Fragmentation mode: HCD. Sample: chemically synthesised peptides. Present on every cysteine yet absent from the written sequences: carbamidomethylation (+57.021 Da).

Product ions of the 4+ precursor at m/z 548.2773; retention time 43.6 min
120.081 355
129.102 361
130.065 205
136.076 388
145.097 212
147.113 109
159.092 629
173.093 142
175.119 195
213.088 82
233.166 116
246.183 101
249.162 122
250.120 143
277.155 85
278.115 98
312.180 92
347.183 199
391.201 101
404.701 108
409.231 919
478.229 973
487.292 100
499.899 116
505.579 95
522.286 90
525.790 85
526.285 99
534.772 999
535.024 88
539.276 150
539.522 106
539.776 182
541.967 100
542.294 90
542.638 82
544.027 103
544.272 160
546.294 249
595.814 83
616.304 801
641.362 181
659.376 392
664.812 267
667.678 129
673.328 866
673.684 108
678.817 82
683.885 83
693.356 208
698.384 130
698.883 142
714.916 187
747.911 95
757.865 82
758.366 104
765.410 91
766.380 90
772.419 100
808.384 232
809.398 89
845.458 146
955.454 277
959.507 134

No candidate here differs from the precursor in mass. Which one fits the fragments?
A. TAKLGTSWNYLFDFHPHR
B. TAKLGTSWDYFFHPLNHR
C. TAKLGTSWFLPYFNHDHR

A fits best. For the b and y ions, the match counts are 18 for A, 7 for B and 7 for C.

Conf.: secure, 99%
Peaks accounted for:
534.772 y8 2+
478.229 y7 2+
409.231 y3
673.328 y10 2+
616.304 y9 2+
159.092 imm W
659.376 b7
136.076 imm Y
120.081 imm F
955.454 y7
664.812 y10-NH3 2+
546.294 y4
808.384 y6
145.097 a2
693.356 y5
347.183 y5 2+
175.119 y1
641.362 b7-H2O
845.458 b8
250.120 int. NY-CO
173.093 b2
959.507 b9
249.162 int. YL-CO
404.701 y6 2+
758.366 y11-NH3 2+ M+1
544.027 p-NH3 4+
391.201 int. NYL
278.115 int. NY
312.180 y2
766.380 y11 2+
277.155 int. YL
757.865 y11-NH3 2+